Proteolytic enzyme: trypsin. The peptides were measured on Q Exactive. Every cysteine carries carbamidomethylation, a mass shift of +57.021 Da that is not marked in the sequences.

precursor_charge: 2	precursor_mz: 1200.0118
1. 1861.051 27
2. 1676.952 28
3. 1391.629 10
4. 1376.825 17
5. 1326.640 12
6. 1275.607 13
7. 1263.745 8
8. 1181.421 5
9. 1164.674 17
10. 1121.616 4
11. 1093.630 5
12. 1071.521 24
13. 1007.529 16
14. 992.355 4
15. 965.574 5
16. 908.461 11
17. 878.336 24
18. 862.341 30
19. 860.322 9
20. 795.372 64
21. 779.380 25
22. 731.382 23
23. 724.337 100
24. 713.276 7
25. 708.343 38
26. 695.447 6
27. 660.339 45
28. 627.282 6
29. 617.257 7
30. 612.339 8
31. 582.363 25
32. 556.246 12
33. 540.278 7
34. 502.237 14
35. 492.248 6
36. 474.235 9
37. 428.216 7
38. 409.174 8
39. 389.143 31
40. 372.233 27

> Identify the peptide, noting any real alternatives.
(-17.03)-QYNLDNM(+15.99)MDGFYIAPAFM(+15.99)DK (confidence 0.90); else (-17.03)-QYNLDNMM(+15.99)DGFYIAPAFM(+15.99)DK (confidence 0.05)
The fragments leave the site open.

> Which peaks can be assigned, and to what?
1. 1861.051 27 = ?
2. 1676.952 28 = ?
3. 1391.629 10 = ?
4. 1376.825 17 = ?
5. 1326.640 12 = y12-CH4SO
6. 1275.607 13 = y11
7. 1263.745 8 = ?
8. 1181.421 5 = b10
9. 1164.674 17 = ?
10. 1121.616 4 = ?
11. 1093.630 5 = ?
12. 1071.521 24 = y9
13. 1007.529 16 = ?
14. 992.355 4 = b8-NH3
15. 965.574 5 = ?
16. 908.461 11 = y8
17. 878.336 24 = b7
18. 862.341 30 = ?
19. 860.322 9 = b7-H2O
20. 795.372 64 = y7
21. 779.380 25 = ?
22. 731.382 23 = ?
23. 724.337 100 = y6
24. 713.276 7 = b6-H2O
25. 708.343 38 = ?
26. 695.447 6 = ?
27. 660.339 45 = y6-CH4SO
28. 627.282 6 = y5
29. 617.257 7 = b5
30. 612.339 8 = ?
31. 582.363 25 = ?
32. 556.246 12 = y4
33. 540.278 7 = ?
34. 502.237 14 = b4
35. 492.248 6 = y4-CH4SO
36. 474.235 9 = a4
37. 428.216 7 = ?
38. 409.174 8 = y3
39. 389.143 31 = b3
40. 372.233 27 = ?

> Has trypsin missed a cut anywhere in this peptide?
Missed sites: 0.